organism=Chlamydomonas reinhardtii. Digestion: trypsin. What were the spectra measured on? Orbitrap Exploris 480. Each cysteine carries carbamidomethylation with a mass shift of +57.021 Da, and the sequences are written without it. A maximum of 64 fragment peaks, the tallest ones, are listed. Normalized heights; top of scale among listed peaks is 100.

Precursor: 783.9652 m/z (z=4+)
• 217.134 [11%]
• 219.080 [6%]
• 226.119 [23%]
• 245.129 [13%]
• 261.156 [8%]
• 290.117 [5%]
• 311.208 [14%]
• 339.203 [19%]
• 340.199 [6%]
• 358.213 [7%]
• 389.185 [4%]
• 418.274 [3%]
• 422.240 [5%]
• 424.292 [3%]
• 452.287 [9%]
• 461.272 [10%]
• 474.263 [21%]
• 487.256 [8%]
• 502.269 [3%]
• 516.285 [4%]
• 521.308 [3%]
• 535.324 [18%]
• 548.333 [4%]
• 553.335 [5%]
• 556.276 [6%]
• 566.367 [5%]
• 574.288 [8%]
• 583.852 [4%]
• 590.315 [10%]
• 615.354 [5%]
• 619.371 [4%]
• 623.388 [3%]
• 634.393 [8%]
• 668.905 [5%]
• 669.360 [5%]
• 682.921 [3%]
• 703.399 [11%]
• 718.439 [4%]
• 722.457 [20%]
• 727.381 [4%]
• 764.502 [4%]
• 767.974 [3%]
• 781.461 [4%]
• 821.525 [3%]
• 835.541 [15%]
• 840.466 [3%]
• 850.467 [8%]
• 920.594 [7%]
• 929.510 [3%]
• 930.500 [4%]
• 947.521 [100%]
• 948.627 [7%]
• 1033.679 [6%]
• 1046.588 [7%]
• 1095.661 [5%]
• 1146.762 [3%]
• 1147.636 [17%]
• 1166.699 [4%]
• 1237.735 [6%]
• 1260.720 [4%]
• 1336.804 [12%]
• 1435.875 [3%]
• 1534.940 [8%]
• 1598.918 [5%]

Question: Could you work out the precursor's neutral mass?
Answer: A neutral mass of 3131.832 Da follows from (m/z − 1.00728) × 4.

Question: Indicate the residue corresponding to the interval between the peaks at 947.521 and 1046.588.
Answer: Between the peaks lies a gap of 99.067, matching valine (V), for which the residue mass is 99.068.

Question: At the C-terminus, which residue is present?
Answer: Lysine, K.

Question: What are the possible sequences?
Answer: VVPNKLLGVLLM[Oxidation]AAVPAGLITVPFIESINK, secure

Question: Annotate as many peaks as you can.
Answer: 217.134 = internal-PF-CO, 219.080 = internal-M[Oxidation]A, 226.119 = internal-PAG, 245.129 = internal-PF, 261.156 = y2, 290.117 = internal-M[Oxidation]AA, 339.203 = internal-AAVP, 340.199 = internal-PNK, 358.213 = internal-PFI, 389.185 = internal-M[Oxidation]AAV, 452.287 = b9-NH3++, 461.272 = y4, 474.263 = y8++, 487.256 = internal-PFIE, 521.308 = b5-NH3, 553.335 = internal-PAGLIT, 566.367 = internal-PNKLL, 574.288 = internal-PFIES, 590.315 = y5, 623.388 = internal-PNKLLG, 634.393 = b6-NH3, 682.921 = b13++, 703.399 = y6, 718.439 = b14++, 764.502 = b7, 767.974 = b15++, 821.525 = b8, 850.467 = y7, 920.594 = b9, 929.510 = y8-H2O, 930.500 = y8-NH3, 947.521 = y8, 1033.679 = b10, 1046.588 = y9, 1146.762 = b11, 1147.636 = y10, 1260.720 = y11, 1336.804 = b26++, 1435.875 = b14, 1534.940 = b15, 1598.918 = y15

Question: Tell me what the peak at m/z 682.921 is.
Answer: The peak at m/z 682.921 is the ion b13++, which here means the first 13 residues (VVPNKLLGVLLMA), charge 2+.

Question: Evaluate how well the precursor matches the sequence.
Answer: Taking 783.9672 as the calculated m/z, the error equals -2.5 ppm.

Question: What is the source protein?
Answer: Cytochrome b6-f complex subunit 4 (petD, P23230), residues 90 to 119.

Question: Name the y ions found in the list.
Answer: y2, y4, y5, y6, y7, y8, y9, y10, y11 and y15.